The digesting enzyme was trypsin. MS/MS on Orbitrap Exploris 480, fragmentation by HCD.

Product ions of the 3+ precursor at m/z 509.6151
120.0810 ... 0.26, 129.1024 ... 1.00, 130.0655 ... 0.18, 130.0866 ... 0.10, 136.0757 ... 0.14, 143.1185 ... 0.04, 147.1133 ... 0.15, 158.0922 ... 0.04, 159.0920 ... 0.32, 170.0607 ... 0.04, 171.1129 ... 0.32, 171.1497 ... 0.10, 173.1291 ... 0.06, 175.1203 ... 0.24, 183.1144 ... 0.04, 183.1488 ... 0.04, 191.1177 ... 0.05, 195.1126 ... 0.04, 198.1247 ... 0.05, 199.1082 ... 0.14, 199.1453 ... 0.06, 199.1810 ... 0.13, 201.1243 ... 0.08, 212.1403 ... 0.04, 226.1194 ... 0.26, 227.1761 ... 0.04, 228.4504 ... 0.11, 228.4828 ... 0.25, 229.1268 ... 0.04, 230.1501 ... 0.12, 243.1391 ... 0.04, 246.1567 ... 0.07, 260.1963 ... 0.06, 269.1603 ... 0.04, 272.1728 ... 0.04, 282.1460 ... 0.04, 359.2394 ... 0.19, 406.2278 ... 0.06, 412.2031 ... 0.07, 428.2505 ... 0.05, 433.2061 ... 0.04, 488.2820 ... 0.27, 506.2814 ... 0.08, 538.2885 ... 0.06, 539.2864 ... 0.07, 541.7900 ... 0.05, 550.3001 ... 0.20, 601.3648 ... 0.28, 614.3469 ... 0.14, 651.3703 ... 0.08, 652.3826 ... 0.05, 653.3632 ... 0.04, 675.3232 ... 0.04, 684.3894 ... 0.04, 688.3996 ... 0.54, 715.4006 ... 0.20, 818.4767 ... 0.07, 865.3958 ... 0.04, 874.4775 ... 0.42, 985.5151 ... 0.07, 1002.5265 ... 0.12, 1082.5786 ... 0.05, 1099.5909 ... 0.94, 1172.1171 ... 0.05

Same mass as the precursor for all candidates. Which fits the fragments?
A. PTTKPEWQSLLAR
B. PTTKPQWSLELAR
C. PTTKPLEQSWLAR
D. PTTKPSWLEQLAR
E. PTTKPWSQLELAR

B

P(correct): 0.99
Peaks accounted for: y1 175.1203 | y2 246.1567 | y3 359.2394 | y4 488.2820 | y5 601.3648 | y6 688.3996 | y7 874.4775 | y8 1002.5265 | y9 1099.5909 | y9^2+ 550.3001 | y10^2+ 614.3469 | y12^2+ 715.4006 | b2 199.1082 | b4 428.2505 | b6 653.3632 | y1-NH3 158.0922 | y2-NH3 229.1268 | y8-NH3 985.5151 | y9-NH3^2+ 541.7900 | b3-H2O 282.1460 | a2 171.1129 | int(SL-CO) 173.1291 | int(SL-H2O) 183.1144 | int(PQ-CO) 198.1247 | int(SL) 201.1243 | int(TK-H2O) 212.1403 | int(PQ) 226.1194 | int(TK) 230.1501 | Imm-W 159.0920